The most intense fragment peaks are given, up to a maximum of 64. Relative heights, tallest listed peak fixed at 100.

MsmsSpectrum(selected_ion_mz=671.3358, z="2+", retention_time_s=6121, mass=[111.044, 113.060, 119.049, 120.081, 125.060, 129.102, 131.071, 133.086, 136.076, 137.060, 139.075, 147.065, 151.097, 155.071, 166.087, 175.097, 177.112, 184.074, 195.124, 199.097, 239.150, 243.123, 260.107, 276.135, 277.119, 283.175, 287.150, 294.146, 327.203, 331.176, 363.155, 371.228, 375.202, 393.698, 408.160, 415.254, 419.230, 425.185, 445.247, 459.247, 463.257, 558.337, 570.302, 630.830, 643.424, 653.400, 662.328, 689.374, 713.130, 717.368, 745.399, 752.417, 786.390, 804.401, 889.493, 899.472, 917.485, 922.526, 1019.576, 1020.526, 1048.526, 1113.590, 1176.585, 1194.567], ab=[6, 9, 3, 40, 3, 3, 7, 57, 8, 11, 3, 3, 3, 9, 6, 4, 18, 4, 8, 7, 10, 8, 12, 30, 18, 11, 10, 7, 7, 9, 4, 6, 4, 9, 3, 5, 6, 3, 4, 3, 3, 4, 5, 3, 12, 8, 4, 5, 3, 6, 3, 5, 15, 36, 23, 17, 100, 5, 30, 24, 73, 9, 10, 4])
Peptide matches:
1) RPSTQFSLMQF, 99%
Calculated monoisotopic mass: 1340.6547 Da | Mass error: +1.7 ppm | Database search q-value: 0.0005 | Protein: Integrin alpha-X (ITGAX, P20702) | Observed mass: 1340.657 Da
Annotation: 120.081 imm F, 166.087 y1, 260.107 MQ internal, 276.135 y2-H2O, 277.119 y2-NH3, 294.146 y2, 393.698 b7-H2O++, 408.160 y3-NH3, 425.185 y3, 459.247 b8++, 570.302 b5, 662.328 parent-H2O++, 689.374 a6, 717.368 b6, 786.390 b7-H2O, 804.401 b7, 889.493 a8, 899.472 b8-H2O, 917.485 b8, 1020.526 a9, 1048.526 b9, 1176.585 b10

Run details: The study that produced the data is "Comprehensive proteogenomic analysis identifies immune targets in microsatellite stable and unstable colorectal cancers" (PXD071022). The sample was prepared from Homo sapiens. The experiment did not involve protease digestion of the sample. The instrument was Orbitrap Ascend.